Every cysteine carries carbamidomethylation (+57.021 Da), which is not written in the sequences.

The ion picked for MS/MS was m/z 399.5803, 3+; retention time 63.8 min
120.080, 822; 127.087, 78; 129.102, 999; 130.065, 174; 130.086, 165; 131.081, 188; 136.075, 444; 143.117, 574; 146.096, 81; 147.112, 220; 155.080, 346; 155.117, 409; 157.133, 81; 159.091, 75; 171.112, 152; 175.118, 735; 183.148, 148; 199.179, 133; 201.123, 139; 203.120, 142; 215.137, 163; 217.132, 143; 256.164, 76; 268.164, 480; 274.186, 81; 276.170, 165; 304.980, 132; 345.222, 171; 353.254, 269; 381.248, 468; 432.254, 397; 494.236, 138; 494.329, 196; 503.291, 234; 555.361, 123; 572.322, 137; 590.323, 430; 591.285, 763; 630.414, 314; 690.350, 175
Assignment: IPGIIISASAVR [0.99]
Calculated monoisotopic mass: 1195.7289 Da
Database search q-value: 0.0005
Fragment ions:
- y1, 175.118
- b3, 268.164
- b4, 381.248
- y6, 590.323
- y4, 432.254
- a4, 353.254
- y5, 503.291
- b5, 494.329
- y3, 345.222
- a2, 183.148
- y2, 274.186

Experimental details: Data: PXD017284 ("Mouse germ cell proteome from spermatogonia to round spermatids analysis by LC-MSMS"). Sample species: Mus musculus. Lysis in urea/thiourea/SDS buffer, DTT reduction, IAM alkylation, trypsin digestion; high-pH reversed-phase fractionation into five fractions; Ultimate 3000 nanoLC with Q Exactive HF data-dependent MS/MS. Sample conditions: material: male germ cells; fraction: fraction 5. The protease here was trypsin. Note that the data were acquired on Q Exactive HF with HCD fragmentation.